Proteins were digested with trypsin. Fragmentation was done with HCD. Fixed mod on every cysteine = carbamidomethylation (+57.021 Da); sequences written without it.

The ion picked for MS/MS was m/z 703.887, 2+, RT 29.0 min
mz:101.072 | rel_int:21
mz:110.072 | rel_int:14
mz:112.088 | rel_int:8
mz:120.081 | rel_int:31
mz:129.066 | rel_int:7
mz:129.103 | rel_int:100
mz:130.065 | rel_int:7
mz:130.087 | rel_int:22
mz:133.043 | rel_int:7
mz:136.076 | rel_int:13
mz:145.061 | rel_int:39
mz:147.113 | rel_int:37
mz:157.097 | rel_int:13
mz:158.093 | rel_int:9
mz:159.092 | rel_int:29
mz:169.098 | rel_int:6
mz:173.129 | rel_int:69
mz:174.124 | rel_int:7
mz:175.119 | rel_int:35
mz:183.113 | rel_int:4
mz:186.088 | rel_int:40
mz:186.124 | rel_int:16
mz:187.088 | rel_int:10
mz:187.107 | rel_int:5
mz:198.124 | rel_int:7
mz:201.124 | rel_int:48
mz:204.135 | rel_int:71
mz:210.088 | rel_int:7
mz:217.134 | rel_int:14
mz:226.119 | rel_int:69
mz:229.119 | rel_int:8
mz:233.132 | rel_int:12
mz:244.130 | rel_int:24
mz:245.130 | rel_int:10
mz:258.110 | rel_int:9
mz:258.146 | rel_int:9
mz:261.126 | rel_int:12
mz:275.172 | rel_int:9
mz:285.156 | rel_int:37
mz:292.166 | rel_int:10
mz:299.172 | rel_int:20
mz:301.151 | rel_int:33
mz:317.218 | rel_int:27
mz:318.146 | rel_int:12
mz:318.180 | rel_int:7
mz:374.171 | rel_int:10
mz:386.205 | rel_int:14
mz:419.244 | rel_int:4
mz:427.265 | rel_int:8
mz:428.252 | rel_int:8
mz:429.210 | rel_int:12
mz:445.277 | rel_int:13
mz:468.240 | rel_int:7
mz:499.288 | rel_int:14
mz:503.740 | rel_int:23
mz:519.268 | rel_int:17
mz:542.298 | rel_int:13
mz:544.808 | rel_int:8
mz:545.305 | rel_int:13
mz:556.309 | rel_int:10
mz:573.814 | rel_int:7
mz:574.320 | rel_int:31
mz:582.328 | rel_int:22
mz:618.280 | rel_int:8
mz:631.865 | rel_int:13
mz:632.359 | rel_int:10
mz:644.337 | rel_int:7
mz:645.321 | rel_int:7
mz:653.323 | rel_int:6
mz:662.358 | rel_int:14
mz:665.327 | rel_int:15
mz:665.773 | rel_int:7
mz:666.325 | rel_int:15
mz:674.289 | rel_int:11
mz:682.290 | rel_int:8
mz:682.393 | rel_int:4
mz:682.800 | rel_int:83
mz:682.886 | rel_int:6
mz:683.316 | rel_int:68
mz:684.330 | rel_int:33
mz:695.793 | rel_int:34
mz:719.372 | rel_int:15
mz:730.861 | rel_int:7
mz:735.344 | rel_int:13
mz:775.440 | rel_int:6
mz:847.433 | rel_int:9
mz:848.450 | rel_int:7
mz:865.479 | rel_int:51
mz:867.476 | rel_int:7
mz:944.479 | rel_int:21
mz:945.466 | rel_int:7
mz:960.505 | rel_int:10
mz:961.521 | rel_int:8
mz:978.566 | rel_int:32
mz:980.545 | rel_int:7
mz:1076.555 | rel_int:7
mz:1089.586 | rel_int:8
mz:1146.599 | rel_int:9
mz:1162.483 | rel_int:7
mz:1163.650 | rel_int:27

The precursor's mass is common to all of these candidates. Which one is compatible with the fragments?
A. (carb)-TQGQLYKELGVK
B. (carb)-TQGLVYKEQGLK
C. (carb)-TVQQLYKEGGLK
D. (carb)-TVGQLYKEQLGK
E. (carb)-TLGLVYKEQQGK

D - (carb)-TVGQLYKEQLGK. Count the b and y ions that match: 3 for A, 8 for B, 7 for C, 15 for D and 6 for E.

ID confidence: 0.99
Assigned peaks:
  101.072 immonium Q
  129.103 y1-H2O
  130.087 y1-NH3
  136.076 immonium Y
  145.061 b1
  147.113 y1
  186.124 y2-H2O
  187.107 y2-NH3
  204.135 y2
  226.119 b2-H2O
  244.130 b2
  285.156 internal VGQ
  299.172 internal GQL
  301.151 b3
  317.218 y3
  386.205 internal KEQ
  427.265 y4-H2O
  428.252 y4-NH3
  429.210 b4
  445.277 y4
  499.288 internal KEQL
  542.298 b5
  544.808 y9-H2O 2+
  545.305 y9-NH3 2+
  556.309 y5-H2O
  573.814 y10-NH3 2+
  574.320 y5
  582.328 y10 2+
  631.865 y11 2+
  848.450 y7-NH3
  865.479 y7
  944.479 b8-H2O
  945.466 b8-NH3
  978.566 y8
  1163.650 y10